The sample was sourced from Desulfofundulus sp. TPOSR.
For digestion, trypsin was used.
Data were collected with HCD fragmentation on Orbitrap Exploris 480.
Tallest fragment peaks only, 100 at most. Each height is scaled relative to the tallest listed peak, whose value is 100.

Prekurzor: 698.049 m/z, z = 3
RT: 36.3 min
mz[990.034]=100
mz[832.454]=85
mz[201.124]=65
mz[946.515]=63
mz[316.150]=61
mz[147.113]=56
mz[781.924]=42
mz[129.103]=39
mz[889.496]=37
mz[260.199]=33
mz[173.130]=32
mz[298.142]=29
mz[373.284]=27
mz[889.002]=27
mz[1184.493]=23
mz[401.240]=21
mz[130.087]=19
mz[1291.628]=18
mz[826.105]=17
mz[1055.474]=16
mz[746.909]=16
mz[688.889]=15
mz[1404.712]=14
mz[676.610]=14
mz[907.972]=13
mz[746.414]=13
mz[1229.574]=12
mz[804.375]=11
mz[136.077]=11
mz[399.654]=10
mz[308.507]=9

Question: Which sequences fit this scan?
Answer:
#1 ISDITADEYVDRELVLIK (prob. 99%)

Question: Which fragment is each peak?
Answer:
129.10: y1-H2O
130.09: y1-NH3
136.08: imm(Y)
147.11: y1
173.13: a2
201.12: b2
260.20: y2
298.14: b3-H2O
316.15: b3
373.28: y3
688.89: y11++
746.41: y12++
781.92: y13++
832.45: y14++
889.00: y15++
889.50: y15++ M+1
907.97: b16-H2O++
946.52: y16++
990.03: y17++

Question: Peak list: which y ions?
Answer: y1, y2, y3, y11, y12, y13, y14, y15, y16 and y17.

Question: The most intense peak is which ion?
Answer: m/z 990.034 is identified as y17++, representing the last 17 residues (SDITADEYVDRELVLIK), charge 2+.